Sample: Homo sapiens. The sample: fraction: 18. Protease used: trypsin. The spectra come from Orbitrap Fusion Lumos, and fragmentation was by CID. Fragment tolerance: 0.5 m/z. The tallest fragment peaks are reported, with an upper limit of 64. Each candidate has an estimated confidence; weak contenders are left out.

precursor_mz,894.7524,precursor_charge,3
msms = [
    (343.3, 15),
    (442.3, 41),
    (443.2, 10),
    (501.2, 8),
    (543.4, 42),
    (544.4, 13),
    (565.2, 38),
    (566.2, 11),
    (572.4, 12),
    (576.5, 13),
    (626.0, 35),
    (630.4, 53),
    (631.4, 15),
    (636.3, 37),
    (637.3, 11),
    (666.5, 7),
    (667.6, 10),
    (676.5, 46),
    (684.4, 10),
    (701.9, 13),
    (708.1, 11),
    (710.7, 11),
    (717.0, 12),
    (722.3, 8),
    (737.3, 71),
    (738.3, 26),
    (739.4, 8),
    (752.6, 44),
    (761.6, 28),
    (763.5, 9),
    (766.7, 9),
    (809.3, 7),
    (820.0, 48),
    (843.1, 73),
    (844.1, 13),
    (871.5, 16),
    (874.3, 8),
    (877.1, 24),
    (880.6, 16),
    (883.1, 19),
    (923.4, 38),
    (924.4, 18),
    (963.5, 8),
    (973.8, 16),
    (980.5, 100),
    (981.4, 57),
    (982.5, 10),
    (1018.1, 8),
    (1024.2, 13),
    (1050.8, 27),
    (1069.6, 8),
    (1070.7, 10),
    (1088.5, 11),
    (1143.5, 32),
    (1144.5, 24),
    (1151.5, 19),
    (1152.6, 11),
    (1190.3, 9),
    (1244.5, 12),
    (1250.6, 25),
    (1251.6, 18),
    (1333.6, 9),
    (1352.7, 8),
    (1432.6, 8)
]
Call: [TMT6plex]-LVTSPC[Trioxidation]C[Carbamidomethyl]IVTSTYGWTANM[Oxidation]ER
Confidence: strong, 85%
Mods: a TMT 6/10/11-plex tag on the N-terminus, trioxidation on C6, carbamidomethylation on C7 and oxidation on M19 | Formula: C110[13C]4H181N28[15N]O39S3 | Explained intensity: 77% | Bonds covered: 15 of 20 | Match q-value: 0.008 | Source protein: Heat shock protein HSP 90-alpha (HSP90AA1, P07900) | Location: 592-612 | Residues the ladder does not order: P5-I8, N18-M19, E20-R21
Peak annotations: b1 = 343.3 | b2 = 442.3 | b2 M+1 = 443.2 | b3 = 543.4 | b3 M+1 = 544.4 | y4 = 565.2 | y4 M+1 = 566.2 | y9++ = 572.4 | b9++ = 626.0 | b4 = 630.4 | b4 M+1 = 631.4 | y5 = 636.3 | y5 M+1 = 637.3 | y11++ = 666.5 | b10++ = 676.5 | y12++ = 717.0 | y6 = 737.3 | y6 M+1 = 738.3 | b12-H2O++ = 761.6 | y13++ = 766.7 | b13-H2O++ = 843.1 | b14-H2O++ = 871.5 | b14++ = 880.6 | y7 = 923.4 | y7 M+1 = 924.4 | y8-NH3 = 963.5 | b15++ = 973.8 | y8 = 980.5 | y8 M+1 = 981.4 | y17-H2O++ = 1018.1 | b16++ = 1024.2 | y18++ = 1070.7 | y9 = 1143.5 | y9 M+1 = 1144.5 | b8 = 1151.5 | b8 M+1 = 1152.6 | b19++ = 1190.3 | y10 = 1244.5 | b9 = 1250.6 | b9 M+1 = 1251.6 | b10-H2O = 1333.6 | y12 = 1432.6